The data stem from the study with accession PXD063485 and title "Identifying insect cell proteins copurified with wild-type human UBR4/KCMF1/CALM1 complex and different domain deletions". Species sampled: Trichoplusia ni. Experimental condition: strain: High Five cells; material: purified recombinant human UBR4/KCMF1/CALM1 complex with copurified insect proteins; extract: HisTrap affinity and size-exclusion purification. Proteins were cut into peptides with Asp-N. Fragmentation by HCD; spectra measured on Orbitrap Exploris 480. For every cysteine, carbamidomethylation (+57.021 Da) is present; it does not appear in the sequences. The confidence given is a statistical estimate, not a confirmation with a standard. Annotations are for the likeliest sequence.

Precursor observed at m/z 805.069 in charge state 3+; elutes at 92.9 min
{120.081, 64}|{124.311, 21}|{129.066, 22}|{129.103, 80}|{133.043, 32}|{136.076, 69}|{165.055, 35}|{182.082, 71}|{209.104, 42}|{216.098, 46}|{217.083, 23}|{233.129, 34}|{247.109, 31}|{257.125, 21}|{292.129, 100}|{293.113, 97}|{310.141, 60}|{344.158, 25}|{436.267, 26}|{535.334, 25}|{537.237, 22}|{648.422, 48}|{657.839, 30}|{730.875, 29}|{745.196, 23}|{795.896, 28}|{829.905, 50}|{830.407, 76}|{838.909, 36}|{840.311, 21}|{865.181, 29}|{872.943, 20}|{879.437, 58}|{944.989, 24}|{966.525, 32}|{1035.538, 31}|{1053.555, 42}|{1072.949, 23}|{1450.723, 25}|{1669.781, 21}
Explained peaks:
imm F 120.081
imm C(cam) 133.043
imm Y 136.076
y1 182.082
b2 209.104
internal-SQ 216.098
internal-ES 217.083
internal-QQ 257.125
y2-H2O 292.129
y2-NH3 293.113
y2 310.141
internal-SQQ 344.158
b4 436.267
b5 535.334
internal-PYFE 537.237
b6 648.422
b13^2 730.875
b15-H2O^2 829.905
b15-H2O^2 M+1 830.407
b15^2 838.909
b16-H2O^2 879.437
b17^2 944.989
b9 966.525
b10-H2O 1035.538
b10 1053.555
Proposed sequence: AHKVVLSACSPYFESVLSQQY
Assignment confidence: almost certain, 99%
Molecular formula: C109H165N27O33S | Theoretical neutral mass: 2412.1784 Da | Share of listed intensity explained: 72% | Bond coverage: 11 of 20 | Source protein: Longitudinals lacking protein-like isoform X1 (LOC113498135, A0A7E5VZW9) | Precursor neutral mass: 2412.185 Da